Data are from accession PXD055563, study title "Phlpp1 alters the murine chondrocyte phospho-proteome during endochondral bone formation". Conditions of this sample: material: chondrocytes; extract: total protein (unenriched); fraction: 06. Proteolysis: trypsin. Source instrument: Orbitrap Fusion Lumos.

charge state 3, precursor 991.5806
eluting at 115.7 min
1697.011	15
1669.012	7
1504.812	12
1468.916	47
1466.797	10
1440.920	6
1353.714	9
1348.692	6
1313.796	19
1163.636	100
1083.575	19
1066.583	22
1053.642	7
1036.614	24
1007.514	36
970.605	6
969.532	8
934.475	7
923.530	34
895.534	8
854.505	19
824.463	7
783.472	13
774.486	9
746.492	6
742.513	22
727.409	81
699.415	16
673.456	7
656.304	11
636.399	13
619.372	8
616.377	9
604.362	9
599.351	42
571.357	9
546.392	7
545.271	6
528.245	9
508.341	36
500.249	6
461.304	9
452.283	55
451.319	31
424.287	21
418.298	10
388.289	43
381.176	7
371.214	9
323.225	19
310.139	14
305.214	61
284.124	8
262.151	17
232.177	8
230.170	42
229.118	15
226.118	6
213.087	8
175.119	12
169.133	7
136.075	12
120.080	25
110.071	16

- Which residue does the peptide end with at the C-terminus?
  Lysine, i.e. K.

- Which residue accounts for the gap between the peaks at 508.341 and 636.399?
  Gap 128.058: glutamine (Q), residue mass 128.059.

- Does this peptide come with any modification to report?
  Yep: a TMTpro tag on the N-terminus, a TMTpro tag on K7 and a TMTpro tag on K18.

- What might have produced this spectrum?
  (tmtpro)-FFQPVLK(tmtpro)PMLPPDAFQGK(tmtpro) 99%

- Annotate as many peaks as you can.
  1163.636: y8
727.409: b3
305.214: cleaved tag
452.283: b1
1468.916: b7
599.351: b2
508.341: y2
923.530: b5
451.319: y1
120.080: immonium F
1036.614: b6
742.513: internal PVLK(tmtpro)
1066.583: y7
424.287: a1
854.505: y5
699.415: a3
1697.011: b9
310.139: internal PPD
783.472: y4
636.399: y3
1504.812: y11
656.304: internal PPDAFQ
571.357: a2
528.245: internal PPDAF
774.486: b8-H2O(2+)
969.532: y6
213.087: internal PD
284.124: internal PDA
895.534: a5
619.372: y3-NH3
1669.012: a9
381.176: internal PPDA
824.463: b4
546.392: internal LK(tmtpro)
970.605: internal PVLK(tmtpro)PM
1440.920: a7
226.118: internal QP